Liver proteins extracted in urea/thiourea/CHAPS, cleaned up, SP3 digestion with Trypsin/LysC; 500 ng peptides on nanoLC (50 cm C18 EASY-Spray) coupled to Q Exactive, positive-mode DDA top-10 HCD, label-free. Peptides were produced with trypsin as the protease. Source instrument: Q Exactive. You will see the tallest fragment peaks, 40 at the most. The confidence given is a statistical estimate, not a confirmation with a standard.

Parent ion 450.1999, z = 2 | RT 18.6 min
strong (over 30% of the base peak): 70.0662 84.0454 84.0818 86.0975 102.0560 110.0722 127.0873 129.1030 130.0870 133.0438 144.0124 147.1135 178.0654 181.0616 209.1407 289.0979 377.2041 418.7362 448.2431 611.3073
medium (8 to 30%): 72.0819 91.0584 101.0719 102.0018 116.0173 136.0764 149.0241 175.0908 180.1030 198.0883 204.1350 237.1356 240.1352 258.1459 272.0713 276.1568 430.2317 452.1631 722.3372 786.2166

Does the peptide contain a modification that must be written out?
Yes, namely carbamidomethylation on C1.

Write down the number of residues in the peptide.
Residues: 7.

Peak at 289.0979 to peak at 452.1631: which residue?
Gap of 163.0652 observed, consistent with residue mass 163.0633 for tyrosine (Y).

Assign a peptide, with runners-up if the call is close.
C[Carbamidomethyl]QYATEK
Confidence: 0.99

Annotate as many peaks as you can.
imm(E-18) (84.0454); imm(K-17) (84.0818); imm(Q) (101.0719); imm(E) (102.0560); y1-18 (129.1030); y1-17 (130.0870); a1 (133.0438); imm(Y) (136.0764); y1 (147.1135); y2-18 (258.1459); b2-17 (272.0713); y2 (276.1568); b2 (289.0979); y3 (377.2041); y4-18 (430.2317); y4 (448.2431); b3 (452.1631); y5 (611.3073); y6-17 (722.3372)

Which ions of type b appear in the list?
b2 and b3.